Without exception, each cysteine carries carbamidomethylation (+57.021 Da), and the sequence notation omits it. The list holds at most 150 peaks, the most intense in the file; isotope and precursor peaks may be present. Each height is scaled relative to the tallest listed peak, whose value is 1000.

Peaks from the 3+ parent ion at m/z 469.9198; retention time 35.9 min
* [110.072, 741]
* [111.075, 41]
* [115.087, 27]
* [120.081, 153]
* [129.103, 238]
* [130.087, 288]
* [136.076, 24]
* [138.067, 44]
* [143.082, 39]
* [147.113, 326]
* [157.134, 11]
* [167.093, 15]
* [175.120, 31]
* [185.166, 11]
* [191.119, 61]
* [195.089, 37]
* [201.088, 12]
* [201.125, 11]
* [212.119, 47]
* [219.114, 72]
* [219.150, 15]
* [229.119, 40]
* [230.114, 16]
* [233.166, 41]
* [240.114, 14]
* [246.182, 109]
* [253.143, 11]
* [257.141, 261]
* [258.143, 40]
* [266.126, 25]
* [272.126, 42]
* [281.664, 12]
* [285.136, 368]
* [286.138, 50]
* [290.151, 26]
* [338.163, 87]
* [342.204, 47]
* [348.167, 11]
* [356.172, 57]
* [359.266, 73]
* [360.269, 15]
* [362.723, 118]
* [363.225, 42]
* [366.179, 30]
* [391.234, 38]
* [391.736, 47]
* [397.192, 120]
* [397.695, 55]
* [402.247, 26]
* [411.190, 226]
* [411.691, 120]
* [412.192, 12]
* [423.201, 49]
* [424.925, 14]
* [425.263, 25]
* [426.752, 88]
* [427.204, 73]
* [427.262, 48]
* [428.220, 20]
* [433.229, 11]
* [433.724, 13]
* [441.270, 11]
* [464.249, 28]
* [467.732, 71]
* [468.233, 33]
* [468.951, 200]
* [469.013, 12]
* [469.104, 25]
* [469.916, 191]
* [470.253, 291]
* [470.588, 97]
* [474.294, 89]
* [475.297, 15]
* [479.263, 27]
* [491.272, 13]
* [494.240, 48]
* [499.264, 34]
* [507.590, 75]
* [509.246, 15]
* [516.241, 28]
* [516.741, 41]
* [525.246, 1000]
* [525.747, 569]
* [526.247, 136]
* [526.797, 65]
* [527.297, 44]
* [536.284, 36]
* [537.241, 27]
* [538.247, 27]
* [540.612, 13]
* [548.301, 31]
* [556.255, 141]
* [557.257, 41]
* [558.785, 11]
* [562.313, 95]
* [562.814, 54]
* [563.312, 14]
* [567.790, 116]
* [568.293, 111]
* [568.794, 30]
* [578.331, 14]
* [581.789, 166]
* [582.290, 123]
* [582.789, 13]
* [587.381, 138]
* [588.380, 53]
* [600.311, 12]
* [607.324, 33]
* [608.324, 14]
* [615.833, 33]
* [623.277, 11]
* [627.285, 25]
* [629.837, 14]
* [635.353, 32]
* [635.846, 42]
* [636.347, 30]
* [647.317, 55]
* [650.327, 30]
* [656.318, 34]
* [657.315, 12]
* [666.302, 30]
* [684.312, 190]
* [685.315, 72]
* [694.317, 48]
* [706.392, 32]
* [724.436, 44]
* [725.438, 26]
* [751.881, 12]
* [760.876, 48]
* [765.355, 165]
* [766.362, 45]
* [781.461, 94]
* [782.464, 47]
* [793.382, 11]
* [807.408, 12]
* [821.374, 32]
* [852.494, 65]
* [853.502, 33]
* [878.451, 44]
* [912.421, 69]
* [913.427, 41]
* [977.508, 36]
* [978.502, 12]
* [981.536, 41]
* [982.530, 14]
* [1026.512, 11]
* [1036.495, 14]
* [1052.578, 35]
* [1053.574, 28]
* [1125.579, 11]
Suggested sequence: HFAAEAGHIDIVK (confidence 99%)
Modifications: none
Calculated mass: 1406.7306 Da
Share of listed intensity explained: 78%
Protein: Protein fem-1 homolog B (FEM1B, Q9UK73)
Residues: 192-204
Protein's organism: Homo sapiens
Observed mass: 1406.738 Da
Residues whose order the peaks leave open: none
Peak annotations: 525.246: b10++, 110.072: H immonium, 525.747: b10++ M+1, 285.136: b2, 147.113: y1, 470.253: p+++ M+1, 130.087: y1-NH3, 257.141: a2, 129.103: y1-H2O, 411.190: b8++, 469.916: p+++, 684.312: b7, 581.789: b11++, 120.081: F immonium, 556.255: b5, 587.381: y5, 526.247: b10++ M+2, 582.290: b11++ M+1, 411.691: b8++ M+1, 362.723: y6++, 246.182: y2, 470.588: p+++ M+2, 562.313: y11++, 781.461: y7, 474.294: y4, 426.752: y8++, 338.163: b3-H2O, 359.266: y3, 685.315: b7 M+1, 219.114: int. FA, 467.732: b9++, 526.797: y10++, 852.494: y8, 191.119: int. FA-CO, 356.172: b3, 562.814: y11++ M+1, 588.380: y5 M+1, 286.138: b2 M+1, 423.201: int. GHID, 342.204: int. IDI, 782.464: y7 M+1, 724.436: y6, 527.297: y10++ M+1, 363.225: y6++ M+1, 635.846: y12++, 272.126: int. AAE, 981.536: y9, 111.075: H immonium M+1, 557.257: b5 M+1, 258.143: a2 M+1, 229.119: int. ID, 143.082: int. AA, 391.234: y7++, 195.089: int. GH, 1052.578: y10, 656.318: a7, 468.233: b9++ M+1, 853.502: y8 M+1, 821.374: b8, 636.347: y12++ M+1, 366.179: int. HID, 666.302: b7-H2O, 516.241: b10-H2O++, 1053.574: y10 M+1, 464.249: p-NH3+++, 115.087: int. AA-CO, 479.263: int. HIDI, 538.247: b5-H2O, 725.438: y6 M+1, 290.151: int. FAA, 266.126: int. AGH, 627.285: b6, 360.269: y3 M+1, 475.297: y4 M+1, 167.093: int. GH-CO, 563.312: y11++ M+2, 491.272: y9++, 582.789: b11++ M+2, 201.088: int. AE, 412.192: b8++ M+2, 441.270: int. IDIV, 793.382: a8, 201.125: int. ID-CO

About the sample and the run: Sample organism: Homo sapiens. Fragmentation type: HCD.